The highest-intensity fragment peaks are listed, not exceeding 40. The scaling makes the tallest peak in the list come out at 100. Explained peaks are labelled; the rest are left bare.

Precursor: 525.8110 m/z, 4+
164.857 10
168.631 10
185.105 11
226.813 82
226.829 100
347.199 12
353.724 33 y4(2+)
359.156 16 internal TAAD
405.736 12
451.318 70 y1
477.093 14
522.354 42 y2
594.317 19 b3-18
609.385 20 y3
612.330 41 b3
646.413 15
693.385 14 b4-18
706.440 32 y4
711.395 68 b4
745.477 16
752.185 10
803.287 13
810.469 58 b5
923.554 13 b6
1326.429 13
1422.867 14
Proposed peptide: [+304.2071]-GYSVVLLTAADPSAK[+304.2071]
ID confidence: firm, 99%
Alternative assignments: -
Monoisotopic mass: 2099.2124 Da
Precursor mass error: +1.2 ppm
Intensity explained: 56%
Backbone bonds with an ion: 8 of 14
Protein match: Putative polysaccharide deacetylase (Bd3279, Q6MI90)
Protein's organism: Bdellovibrio bacteriovorus
Precursor neutral mass: 2099.215 Da

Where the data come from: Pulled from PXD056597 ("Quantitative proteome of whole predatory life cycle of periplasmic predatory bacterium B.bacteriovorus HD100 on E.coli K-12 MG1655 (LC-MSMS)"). The sample was taken from Bdellovibrio bacteriovorus HD100. Conditions of this sample: strain: HD100 and K-12 MG1655; material: cell pellet; genotype: wild type; medium: Ca/HEPES buffer. The proteins were cleaved with trypsin. Data acquired on Orbitrap Fusion Lumos.